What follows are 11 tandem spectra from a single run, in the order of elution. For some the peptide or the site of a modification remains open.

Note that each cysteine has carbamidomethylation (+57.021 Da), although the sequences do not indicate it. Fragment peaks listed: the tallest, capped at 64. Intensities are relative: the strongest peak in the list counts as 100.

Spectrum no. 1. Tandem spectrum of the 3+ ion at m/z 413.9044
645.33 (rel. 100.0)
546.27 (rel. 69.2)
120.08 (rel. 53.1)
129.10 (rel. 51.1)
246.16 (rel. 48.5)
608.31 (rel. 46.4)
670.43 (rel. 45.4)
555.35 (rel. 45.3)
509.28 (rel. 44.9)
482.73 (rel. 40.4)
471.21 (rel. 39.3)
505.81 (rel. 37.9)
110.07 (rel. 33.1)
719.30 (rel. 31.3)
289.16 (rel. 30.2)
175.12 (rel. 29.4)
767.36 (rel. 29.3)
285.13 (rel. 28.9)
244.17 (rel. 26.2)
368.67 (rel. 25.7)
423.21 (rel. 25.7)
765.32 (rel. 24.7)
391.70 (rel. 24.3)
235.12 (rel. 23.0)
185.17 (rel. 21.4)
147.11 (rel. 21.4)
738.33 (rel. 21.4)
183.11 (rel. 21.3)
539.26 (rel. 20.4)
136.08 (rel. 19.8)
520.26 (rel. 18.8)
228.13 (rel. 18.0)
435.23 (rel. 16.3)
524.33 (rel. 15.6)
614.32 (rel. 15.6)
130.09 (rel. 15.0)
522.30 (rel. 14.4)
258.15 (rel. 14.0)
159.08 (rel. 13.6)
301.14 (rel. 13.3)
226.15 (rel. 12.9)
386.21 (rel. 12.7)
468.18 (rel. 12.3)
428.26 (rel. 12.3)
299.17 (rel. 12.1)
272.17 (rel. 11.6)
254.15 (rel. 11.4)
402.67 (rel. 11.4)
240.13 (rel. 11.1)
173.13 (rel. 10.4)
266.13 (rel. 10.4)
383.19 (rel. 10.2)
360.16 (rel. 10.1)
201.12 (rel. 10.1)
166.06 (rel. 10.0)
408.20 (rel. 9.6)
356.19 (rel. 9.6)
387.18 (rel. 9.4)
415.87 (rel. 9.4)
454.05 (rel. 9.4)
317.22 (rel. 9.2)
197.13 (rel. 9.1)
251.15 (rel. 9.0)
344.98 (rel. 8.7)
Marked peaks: y1 +K at 147.11, y3 +GI at 317.22, y6 +PKQ at 670.43, b2 +FH at 285.13, b3 +W at 471.21, y1-H2O at 129.10, y1-NH3 at 130.09, y4-NH3 at 428.26, immonium H at 110.07, immonium F at 120.08
Best match: FHWVPKQGIK (confidence 60%); else another sequence or form (confidence 40%)

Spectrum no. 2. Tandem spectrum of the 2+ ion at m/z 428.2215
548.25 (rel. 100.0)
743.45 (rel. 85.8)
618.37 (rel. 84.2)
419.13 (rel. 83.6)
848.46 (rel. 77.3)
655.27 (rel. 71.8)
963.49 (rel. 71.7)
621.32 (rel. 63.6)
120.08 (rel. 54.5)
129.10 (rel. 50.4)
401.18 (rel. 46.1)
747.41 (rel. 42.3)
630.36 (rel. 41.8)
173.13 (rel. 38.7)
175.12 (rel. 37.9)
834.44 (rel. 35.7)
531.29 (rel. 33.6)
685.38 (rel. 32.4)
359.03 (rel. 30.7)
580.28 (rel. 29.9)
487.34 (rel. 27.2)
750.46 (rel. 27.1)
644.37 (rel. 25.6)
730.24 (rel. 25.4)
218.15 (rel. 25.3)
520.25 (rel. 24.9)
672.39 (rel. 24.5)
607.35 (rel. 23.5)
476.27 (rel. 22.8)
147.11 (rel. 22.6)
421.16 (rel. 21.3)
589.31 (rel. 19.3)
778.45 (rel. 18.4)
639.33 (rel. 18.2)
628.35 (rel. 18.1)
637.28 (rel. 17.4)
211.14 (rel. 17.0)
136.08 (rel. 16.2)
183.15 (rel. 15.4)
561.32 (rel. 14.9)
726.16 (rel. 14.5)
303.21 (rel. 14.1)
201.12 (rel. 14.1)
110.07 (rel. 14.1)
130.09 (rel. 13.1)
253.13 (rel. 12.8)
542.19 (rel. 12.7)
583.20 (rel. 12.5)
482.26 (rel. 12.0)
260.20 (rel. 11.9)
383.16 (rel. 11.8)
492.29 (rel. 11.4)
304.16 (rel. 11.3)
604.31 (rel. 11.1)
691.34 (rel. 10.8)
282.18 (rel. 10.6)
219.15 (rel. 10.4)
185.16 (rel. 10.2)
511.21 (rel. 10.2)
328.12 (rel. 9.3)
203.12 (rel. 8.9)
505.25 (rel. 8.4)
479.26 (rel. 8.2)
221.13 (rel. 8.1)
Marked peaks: -
Best match: no confident match

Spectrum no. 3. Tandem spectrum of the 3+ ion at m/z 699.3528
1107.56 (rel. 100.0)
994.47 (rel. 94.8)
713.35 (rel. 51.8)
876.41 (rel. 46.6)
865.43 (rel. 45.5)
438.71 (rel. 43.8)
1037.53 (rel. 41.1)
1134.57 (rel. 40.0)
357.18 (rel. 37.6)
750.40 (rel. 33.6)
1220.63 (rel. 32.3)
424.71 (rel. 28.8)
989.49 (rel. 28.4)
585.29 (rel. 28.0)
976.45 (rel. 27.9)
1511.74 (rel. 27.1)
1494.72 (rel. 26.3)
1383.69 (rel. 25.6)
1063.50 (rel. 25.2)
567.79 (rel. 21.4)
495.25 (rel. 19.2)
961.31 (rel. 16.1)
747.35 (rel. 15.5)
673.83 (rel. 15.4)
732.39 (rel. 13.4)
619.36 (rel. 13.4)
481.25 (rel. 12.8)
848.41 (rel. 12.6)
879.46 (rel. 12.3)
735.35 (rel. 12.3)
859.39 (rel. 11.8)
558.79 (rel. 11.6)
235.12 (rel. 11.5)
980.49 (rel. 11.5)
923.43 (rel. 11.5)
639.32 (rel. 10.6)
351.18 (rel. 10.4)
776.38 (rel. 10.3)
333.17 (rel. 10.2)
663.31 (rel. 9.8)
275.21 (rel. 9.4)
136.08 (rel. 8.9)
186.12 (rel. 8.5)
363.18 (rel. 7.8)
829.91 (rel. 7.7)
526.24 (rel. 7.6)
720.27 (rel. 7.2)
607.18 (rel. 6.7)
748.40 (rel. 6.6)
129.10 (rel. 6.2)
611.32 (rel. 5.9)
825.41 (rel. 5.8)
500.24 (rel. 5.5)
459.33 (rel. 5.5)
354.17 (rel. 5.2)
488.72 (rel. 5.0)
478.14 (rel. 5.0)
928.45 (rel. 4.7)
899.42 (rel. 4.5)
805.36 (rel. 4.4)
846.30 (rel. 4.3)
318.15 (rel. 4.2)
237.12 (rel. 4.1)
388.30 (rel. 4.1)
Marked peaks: -
Best match: no reliable match

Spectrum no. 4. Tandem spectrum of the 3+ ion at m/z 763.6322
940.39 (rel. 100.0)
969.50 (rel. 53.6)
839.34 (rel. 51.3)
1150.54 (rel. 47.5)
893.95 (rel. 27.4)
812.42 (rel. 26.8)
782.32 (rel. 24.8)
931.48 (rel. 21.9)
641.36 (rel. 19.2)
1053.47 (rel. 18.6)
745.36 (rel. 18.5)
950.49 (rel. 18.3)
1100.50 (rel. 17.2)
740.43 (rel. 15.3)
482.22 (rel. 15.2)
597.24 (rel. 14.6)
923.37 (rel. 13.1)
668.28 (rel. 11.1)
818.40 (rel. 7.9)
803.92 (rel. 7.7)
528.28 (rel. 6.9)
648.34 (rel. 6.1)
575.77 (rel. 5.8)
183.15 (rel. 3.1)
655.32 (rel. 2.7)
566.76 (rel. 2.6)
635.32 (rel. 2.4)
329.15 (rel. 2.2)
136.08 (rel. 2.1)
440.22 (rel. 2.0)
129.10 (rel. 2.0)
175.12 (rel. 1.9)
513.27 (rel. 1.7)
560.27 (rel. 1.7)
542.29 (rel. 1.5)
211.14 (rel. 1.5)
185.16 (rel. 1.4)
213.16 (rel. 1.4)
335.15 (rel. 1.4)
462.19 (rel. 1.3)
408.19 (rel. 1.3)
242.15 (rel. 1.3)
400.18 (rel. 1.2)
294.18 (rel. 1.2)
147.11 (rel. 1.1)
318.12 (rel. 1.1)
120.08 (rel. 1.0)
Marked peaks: -
Best match: unknown

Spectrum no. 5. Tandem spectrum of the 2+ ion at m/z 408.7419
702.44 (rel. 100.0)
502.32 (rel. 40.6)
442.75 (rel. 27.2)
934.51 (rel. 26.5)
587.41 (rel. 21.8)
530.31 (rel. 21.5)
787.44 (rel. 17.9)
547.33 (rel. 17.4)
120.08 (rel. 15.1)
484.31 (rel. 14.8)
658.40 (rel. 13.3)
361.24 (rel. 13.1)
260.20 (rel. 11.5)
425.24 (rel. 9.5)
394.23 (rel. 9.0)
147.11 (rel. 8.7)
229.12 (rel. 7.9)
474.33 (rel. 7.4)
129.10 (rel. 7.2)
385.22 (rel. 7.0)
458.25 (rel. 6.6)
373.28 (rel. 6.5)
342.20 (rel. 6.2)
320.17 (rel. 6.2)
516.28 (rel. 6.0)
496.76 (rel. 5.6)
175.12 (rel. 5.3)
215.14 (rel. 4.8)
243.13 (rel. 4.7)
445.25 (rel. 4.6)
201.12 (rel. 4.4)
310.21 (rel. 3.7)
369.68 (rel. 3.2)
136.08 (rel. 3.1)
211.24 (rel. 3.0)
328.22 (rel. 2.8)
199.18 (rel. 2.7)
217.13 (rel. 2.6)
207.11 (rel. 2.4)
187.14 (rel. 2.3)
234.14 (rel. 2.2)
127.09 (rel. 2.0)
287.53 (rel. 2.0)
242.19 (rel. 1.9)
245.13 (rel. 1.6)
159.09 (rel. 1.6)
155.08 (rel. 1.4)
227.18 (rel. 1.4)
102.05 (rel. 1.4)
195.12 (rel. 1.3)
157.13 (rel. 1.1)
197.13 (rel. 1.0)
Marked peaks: y1 +K at 147.11, y2 +L at 260.20, y3 +L at 373.28, y4 +T at 474.33, y5 +I at 587.41, y6 +D at 702.44, y1-H2O at 129.10, y2-H2O at 242.19, int. ITL-H2O at 310.21, int. ITL at 328.22
Best match: NDITLLK (confidence 90%)
Bonds covered: 6 of 6
Residues the ladder does not order: none

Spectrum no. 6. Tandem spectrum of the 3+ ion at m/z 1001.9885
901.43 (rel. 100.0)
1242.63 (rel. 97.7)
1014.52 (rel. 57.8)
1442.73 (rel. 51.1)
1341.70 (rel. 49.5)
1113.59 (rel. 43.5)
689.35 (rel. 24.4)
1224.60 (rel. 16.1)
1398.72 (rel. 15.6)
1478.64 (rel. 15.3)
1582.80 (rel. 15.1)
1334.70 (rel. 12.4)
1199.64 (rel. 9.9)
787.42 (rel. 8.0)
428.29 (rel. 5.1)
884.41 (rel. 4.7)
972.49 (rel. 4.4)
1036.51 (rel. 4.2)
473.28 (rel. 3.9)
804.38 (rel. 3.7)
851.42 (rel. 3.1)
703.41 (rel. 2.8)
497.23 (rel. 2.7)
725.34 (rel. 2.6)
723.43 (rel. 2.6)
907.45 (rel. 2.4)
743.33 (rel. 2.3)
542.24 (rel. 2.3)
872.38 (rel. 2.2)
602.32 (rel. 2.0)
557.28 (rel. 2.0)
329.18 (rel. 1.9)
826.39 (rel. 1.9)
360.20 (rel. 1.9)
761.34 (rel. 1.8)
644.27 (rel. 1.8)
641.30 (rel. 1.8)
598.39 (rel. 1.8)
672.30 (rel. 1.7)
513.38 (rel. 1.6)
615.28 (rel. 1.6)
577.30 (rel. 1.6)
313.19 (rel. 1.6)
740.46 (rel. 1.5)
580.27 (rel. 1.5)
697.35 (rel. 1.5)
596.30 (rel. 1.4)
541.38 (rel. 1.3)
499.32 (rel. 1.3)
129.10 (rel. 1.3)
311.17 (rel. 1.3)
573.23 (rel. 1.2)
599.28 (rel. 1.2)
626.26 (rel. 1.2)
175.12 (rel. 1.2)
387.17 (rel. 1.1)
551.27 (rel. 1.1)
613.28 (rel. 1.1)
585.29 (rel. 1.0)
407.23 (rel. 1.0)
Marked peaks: -
Best match: none found
A peptide near this m/z would explain some peaks: ADGLGM[Oxidation]TVEVLPDSEIANR (2+, m/z 1001.99): y1 at 175.12, y3 at 360.20, y4 at 473.28, y6 at 689.35, y8 at 901.43, y9 at 1014.52, y10 at 1113.59, y11 at 1242.63, y12 at 1341.70

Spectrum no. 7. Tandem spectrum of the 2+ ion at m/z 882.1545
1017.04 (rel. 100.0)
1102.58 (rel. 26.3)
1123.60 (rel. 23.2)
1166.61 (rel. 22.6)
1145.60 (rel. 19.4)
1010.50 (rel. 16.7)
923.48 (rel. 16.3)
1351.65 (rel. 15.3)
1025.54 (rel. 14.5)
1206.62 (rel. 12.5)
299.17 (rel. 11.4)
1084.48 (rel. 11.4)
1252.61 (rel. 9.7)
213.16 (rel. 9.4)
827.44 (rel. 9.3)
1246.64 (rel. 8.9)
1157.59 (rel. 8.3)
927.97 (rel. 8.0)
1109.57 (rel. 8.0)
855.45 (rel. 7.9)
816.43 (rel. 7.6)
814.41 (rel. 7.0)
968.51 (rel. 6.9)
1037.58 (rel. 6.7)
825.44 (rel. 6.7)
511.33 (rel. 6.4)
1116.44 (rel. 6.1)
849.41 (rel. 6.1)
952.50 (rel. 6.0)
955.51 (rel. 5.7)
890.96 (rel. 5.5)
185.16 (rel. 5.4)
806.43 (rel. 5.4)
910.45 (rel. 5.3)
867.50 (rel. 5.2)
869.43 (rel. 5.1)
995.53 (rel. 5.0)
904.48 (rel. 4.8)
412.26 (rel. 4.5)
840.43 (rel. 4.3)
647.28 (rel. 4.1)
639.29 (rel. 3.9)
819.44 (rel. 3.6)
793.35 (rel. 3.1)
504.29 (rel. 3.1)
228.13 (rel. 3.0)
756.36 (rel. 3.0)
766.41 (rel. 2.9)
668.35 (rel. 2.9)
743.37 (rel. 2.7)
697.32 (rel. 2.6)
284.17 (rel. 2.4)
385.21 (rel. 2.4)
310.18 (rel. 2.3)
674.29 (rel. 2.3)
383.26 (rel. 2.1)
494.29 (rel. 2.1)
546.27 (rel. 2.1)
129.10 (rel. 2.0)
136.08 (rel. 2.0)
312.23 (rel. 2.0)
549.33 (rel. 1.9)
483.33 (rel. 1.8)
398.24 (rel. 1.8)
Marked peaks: -
Best match: no peptide assigned

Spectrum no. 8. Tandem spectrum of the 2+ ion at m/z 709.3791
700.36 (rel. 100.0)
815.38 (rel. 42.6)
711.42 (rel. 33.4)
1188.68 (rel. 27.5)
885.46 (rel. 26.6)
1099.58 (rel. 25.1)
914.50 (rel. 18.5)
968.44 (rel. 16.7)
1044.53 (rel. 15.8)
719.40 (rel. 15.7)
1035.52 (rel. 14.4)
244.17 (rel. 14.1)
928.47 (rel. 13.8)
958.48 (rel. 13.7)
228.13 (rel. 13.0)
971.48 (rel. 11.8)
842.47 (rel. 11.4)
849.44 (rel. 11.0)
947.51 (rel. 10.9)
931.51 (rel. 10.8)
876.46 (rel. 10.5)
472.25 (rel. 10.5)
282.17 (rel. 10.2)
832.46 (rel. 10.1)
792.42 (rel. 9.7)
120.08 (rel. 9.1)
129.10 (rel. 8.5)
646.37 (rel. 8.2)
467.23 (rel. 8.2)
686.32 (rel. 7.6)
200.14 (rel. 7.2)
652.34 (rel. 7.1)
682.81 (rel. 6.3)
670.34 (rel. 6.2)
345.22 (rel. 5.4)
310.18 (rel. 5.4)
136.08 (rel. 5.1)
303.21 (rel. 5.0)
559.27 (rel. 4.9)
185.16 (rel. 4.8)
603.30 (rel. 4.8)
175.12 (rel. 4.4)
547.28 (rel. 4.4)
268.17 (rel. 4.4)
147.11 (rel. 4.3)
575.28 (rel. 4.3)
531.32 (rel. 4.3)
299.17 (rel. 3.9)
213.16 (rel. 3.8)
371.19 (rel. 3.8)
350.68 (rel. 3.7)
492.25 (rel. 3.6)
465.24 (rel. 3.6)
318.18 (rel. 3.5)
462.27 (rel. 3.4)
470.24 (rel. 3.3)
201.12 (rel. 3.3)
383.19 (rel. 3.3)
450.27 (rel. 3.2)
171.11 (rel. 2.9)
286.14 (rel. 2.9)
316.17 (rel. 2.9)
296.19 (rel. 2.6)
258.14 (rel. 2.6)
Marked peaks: -
Best match: no confident match

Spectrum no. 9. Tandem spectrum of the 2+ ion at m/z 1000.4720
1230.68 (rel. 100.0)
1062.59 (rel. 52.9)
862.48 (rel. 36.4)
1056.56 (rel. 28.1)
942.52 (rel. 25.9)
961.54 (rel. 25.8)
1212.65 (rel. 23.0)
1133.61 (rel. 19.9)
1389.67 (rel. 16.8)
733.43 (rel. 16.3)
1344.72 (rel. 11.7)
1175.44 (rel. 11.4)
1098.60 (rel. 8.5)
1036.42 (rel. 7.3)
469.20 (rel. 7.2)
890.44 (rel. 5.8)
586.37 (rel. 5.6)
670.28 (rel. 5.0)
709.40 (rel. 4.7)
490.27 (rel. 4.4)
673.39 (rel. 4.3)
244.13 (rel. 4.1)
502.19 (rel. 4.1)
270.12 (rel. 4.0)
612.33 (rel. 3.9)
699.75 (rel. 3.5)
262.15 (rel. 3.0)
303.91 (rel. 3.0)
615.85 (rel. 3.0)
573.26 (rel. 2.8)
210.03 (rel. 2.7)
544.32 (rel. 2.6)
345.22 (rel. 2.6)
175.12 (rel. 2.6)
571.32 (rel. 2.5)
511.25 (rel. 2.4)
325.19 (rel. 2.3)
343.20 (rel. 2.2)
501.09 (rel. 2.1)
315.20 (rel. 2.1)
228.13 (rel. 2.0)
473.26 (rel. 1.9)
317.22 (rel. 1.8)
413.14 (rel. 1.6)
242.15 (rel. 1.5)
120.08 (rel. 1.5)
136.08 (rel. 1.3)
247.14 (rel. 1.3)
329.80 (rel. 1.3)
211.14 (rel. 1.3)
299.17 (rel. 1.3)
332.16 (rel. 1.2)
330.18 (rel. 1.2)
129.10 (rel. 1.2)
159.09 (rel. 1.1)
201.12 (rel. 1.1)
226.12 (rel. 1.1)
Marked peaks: -
Best match: unknown

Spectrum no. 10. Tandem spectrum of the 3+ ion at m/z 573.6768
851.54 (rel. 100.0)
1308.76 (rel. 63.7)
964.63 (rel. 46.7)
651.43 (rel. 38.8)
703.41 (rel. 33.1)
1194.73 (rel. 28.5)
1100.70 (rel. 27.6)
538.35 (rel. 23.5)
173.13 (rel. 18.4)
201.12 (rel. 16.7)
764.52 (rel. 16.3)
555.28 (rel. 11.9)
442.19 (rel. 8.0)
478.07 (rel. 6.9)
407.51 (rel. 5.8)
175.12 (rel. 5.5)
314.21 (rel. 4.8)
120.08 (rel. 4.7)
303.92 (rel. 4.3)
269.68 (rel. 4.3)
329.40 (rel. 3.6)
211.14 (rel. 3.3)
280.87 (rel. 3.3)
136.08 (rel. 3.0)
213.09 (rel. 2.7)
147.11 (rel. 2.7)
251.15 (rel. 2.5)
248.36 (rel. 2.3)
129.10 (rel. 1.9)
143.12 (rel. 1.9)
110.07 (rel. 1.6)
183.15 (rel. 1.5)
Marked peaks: -
Best match: unassigned

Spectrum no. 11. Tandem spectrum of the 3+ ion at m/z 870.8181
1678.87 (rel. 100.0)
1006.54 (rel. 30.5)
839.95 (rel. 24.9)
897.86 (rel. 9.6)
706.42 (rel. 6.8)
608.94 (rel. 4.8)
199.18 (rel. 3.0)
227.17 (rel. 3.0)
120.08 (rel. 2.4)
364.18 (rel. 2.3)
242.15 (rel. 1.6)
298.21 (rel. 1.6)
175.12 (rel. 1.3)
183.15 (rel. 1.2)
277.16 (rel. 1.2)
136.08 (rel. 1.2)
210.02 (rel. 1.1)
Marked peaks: y1 +R at 175.12, y6 at 706.42, y8 +HY at 1006.54, y14 at 1678.87, y14^2+ at 839.95, b2 +IL at 227.17, b3 +A at 298.21, a2 at 199.18, int. SYL at 364.18, immonium F at 120.08, immonium Y at 136.08
Best match: ILAASSYLLPFLDSIHYGTLLFR (confidence 90%)
Bonds covered: 6 of 22
Residues the ladder does not order: A4-L9, P10-I15, H16-Y17, G18-F22

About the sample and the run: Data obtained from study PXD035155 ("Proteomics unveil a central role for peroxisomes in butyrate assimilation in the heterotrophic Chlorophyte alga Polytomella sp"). Sampled organism(s): Polytomella sp. SAG 198.80. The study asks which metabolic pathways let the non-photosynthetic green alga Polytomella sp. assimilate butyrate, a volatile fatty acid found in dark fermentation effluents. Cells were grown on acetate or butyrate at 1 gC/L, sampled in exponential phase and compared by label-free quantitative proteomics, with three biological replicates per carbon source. Recorded for this sample: strain: SAG 198.80; material: cells; medium: HBP medium with butyrate (1 gC/L); time: exponential growth phase. The protease here was trypsin. Data were collected on Q Exactive HF.